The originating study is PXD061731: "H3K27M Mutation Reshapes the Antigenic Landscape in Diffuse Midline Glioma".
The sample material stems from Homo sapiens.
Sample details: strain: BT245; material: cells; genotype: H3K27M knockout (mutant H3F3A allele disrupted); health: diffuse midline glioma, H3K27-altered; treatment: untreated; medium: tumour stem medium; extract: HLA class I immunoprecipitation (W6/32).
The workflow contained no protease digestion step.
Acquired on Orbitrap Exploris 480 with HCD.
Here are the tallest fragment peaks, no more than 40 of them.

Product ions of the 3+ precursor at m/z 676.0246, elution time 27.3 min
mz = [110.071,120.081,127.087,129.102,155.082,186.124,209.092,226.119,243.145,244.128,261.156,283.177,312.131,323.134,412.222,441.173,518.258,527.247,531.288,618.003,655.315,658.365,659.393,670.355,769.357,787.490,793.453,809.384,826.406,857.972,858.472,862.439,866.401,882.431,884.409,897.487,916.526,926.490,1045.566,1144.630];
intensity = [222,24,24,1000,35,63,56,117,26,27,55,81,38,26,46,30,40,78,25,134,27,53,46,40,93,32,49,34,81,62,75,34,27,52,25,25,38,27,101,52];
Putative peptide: SSHETLNIVEEKKRAEVG - 0.99
Modifications: none | Molecular formula: C85H144N26O31 | Precursor error: +1.4 ppm | Explained intensity: 37% | Bond coverage: 12 of 17 | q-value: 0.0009 | Protein's organism: Homo sapiens
Peak assignments: 531.29 = y_5; 659.39 = y_6; 787.49 = y_7; 916.53 = y_8; 1045.57 = y_9; 1144.63 = y_10; 793.45 = y_14^2+; 857.97 = y_15^2+; 618.00 = y_16^3+; 312.13 = b_3; 441.17 = b_4; 655.32 = b_6; 769.36 = b_7; 882.43 = b_8; 926.49 = b_16^2+; 670.36 = prec-17^3+; 110.07 = imm. H; 858.47 = y_15^2+ M+1